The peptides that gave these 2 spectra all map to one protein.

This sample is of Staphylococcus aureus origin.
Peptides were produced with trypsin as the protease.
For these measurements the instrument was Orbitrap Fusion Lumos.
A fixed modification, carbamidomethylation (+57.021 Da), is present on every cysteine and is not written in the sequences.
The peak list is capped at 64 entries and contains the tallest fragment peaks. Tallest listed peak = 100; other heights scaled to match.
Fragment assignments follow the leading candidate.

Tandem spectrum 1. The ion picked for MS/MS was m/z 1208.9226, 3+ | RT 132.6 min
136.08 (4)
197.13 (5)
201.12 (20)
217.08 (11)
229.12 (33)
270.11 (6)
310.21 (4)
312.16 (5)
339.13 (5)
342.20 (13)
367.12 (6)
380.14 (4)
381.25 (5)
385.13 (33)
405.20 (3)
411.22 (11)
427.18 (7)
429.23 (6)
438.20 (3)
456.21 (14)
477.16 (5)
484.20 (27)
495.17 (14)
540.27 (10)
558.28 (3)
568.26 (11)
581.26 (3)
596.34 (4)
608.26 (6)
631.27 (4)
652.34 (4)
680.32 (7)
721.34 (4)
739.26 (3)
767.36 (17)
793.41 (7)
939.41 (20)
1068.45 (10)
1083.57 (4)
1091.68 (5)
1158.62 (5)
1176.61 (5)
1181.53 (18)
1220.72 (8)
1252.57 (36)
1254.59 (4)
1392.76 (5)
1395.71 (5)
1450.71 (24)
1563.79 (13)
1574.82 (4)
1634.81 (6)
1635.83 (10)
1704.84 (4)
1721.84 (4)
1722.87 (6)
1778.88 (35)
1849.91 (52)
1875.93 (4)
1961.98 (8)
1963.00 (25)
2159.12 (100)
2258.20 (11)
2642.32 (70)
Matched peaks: 136.08 -> imm Y; 197.13 -> VP internal; 201.12 -> a2; 217.08 -> SE internal; 229.12 -> b2; 270.11 -> PGD internal; 310.21 -> PVI internal; 312.16 -> DVP internal; 342.20 -> b3; 380.14 -> SEY internal; 381.25 -> PVIA internal; 385.13 -> PGDD internal; 405.20 -> y3; 411.22 -> b4-H2O; 427.18 -> DDVP internal; 429.23 -> b4; 484.20 -> PGDDV internal; 495.17 -> SEYD internal; 540.27 -> b5-H2O; 558.28 -> b5; 568.26 -> y4; 581.26 -> PGDDVP internal; 721.34 -> b6; 767.36 -> y6; 939.41 -> y8; 1068.45 -> y9; 1181.53 -> y10; 1252.57 -> y11; 1450.71 -> y12; 1563.79 -> y13; 1704.84 -> y15-NH3; 1778.88 -> y16; 1849.91 -> y17; 1963.00 -> y18; 2159.12 -> y20; 2258.20 -> y21; 2642.32 -> y25
Peptide call: DLLSEYDFPGDDVPVIAGSALK(+70.04)ALEGDAQYEEK
Assignment confidence: 0.90

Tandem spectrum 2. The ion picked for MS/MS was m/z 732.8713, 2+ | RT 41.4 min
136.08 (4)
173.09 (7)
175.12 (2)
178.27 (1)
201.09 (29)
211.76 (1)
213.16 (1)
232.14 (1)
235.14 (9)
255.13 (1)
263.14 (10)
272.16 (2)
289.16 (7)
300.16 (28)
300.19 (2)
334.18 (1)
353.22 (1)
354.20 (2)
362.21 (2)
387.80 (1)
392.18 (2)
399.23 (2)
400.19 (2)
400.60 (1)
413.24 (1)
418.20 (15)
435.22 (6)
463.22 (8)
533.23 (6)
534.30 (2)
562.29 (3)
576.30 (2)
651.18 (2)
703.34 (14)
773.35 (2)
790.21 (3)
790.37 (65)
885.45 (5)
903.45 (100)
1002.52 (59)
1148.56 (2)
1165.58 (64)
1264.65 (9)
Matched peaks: 136.08 -> imm Y; 173.09 -> a2; 175.12 -> y1; 201.09 -> b2; 213.16 -> VL internal; 232.14 -> y2; 235.14 -> VY-CO internal; 263.14 -> VY internal; 272.16 -> a3; 289.16 -> y3; 300.16 -> b3; 300.19 -> VLS internal; 362.21 -> VYV internal; 392.18 -> EVY internal; 400.19 -> y4-H2O; 418.20 -> y4; 435.22 -> a4; 463.22 -> b4; 533.23 -> y5; 562.29 -> b5; 703.34 -> y6; 773.35 -> y7-NH3; 790.37 -> y7; 885.45 -> y8-H2O; 903.45 -> y8; 1002.52 -> y9; 1148.56 -> y10-NH3; 1165.58 -> y10; 1264.65 -> y11
Peptide call: AEVYVLSK(+42.01)DEGGR
Assignment confidence: 0.90

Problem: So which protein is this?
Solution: Elongation factor Tu (tuf, P64028).

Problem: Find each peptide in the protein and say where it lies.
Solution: DLLSEYDFPGDDVPVIAGSALKALEGDAQYEEK (156-188), AEVYVLSKDEGGR (307-319).

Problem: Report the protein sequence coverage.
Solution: Of the 394 residues in the protein, the peptides cover 46, or 12%.